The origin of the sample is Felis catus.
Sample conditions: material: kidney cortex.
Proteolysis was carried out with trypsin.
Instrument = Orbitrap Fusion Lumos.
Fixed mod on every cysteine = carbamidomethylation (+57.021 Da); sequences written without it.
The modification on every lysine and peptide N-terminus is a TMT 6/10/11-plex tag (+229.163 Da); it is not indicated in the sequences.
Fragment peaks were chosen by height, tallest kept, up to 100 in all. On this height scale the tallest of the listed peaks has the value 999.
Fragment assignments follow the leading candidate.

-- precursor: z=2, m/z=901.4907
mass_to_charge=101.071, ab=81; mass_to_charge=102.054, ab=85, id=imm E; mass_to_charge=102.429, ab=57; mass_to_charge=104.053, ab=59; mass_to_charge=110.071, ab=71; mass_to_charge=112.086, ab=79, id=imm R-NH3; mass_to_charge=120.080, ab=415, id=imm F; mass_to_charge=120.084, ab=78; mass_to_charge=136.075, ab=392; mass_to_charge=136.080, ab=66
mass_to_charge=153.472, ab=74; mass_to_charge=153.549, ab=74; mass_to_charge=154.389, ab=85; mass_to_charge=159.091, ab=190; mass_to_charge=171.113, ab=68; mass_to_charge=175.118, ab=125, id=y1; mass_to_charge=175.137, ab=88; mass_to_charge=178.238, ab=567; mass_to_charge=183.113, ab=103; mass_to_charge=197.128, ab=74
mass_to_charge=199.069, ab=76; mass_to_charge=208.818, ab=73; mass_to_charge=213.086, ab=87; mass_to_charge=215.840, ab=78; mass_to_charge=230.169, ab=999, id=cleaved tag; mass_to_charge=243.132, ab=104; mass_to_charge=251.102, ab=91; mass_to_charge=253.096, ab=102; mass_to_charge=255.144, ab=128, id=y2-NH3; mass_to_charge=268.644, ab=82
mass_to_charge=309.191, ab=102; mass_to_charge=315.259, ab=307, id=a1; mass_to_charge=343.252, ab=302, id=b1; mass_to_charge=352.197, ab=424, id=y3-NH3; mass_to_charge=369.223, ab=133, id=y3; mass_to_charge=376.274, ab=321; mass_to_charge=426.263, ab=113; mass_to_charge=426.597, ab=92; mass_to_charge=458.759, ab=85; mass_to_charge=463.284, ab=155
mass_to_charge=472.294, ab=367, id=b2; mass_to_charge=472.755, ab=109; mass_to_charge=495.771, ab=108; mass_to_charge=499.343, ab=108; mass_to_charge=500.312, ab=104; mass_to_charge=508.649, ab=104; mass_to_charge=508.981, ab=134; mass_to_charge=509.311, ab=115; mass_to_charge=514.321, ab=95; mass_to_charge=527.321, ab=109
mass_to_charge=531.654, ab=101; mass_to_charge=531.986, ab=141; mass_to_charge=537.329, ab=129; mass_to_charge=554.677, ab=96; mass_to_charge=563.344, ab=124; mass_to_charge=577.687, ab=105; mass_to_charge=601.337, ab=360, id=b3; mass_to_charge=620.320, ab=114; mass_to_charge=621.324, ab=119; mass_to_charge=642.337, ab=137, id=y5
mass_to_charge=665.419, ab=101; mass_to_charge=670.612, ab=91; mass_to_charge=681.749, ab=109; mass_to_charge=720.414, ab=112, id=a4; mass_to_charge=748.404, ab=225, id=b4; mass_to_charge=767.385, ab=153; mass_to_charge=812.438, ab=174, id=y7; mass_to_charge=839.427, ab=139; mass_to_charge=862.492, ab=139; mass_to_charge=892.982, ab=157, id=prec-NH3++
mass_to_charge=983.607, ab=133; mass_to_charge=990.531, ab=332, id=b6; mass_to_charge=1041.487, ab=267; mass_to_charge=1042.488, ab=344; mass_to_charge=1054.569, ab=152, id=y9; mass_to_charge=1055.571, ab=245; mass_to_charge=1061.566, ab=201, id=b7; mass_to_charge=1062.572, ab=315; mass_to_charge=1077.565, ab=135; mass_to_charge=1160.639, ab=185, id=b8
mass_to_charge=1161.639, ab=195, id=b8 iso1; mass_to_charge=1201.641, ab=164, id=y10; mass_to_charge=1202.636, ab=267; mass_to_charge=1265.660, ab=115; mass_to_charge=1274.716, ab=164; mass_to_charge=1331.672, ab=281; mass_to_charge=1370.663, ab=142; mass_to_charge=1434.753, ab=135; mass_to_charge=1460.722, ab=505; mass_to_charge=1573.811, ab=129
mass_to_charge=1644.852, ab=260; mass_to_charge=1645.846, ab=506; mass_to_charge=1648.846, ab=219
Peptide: IEEFLEAVLCPPR
Reliability: confident, 99%
Modified residues: only the fixed ones; Calculated mass: 1800.9647 Da; Precursor mass error: +1.2 ppm; Share of listed intensity explained: 35%; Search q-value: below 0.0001; Source protein: Chloride intracellular channel protein (CLIC1, A0ABI7Y7D5); Protein's organism: Felis catus